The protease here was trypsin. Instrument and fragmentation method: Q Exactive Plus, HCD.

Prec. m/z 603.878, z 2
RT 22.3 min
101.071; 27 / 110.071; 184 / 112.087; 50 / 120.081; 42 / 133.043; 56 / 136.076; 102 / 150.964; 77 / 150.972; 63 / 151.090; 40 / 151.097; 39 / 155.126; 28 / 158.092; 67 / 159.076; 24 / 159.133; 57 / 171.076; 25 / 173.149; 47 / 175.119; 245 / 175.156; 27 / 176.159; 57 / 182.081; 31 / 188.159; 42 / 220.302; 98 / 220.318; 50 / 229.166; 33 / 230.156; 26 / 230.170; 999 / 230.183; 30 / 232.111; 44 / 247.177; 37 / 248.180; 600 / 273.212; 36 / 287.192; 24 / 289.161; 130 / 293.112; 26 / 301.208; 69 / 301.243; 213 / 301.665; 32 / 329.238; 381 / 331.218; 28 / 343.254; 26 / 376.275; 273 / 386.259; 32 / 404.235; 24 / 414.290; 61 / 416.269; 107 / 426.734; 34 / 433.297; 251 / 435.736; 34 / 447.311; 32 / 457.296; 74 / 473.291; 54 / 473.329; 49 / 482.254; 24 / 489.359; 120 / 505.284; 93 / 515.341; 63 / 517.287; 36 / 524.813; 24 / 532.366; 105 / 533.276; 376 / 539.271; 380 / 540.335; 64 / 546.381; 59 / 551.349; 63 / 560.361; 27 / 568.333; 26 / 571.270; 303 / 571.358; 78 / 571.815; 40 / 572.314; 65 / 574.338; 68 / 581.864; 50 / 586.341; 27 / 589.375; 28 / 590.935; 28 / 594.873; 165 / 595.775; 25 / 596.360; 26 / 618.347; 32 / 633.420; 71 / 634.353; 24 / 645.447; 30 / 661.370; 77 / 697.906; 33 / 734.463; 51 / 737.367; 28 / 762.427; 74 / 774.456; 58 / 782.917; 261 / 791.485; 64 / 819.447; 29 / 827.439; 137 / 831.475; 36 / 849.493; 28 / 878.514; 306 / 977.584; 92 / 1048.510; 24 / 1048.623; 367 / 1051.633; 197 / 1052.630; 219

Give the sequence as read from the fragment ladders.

The neutral mass of the precursor (m/z 603.878, 2+) is 1205.741 Da.

Start at 19.018 (water plus a proton) and follow the y series from the C-terminus:
y1 376.275: +357.257 = K(+229.16)
y2 433.297: +57.022 = G
y3 546.381: +113.084 = L/I
y5 734.463: +188.082 = a gap, perhaps S + T
y6 791.485: +57.022 = G
y7 878.514: +87.029 = S
Mass difference, last y ion to MH+: 328.23 = V with the terminal +229.16

b series, read from the N-terminus, starting from a proton (1.007):
b1 329.238: +328.231 = V with the terminal +229.16
b2 416.269: +87.031 = S
b3 473.291: +57.022 = G
b4 574.338: +101.047 = T
b5 661.370: +87.032 = S
b6 774.456: +113.086 = L/I
b7 831.475: +57.019 = G
Spacing between the final b ion and MH+ minus water: 357.26 = K(+229.16)

Match: (+229.16)-VSGTSIGK(+229.16), calculated mass 1205.739 Da. The masses do not tell L from I, so that choice is not read from the ladders.

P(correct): 99%
Peaks accounted for:
* 230.170 = intact tag
* 301.243 = a1
* 329.238 = b1
* 376.275 = y1
* 416.269 = b2
* 433.297 = y2
* 473.291 = b3
* 546.381 = y3
* 574.338 = b4
* 594.873 = parent-18^2+
* 661.370 = b5
* 734.463 = y5
* 774.456 = b6
* 791.485 = y6
* 831.475 = b7
* 878.514 = y7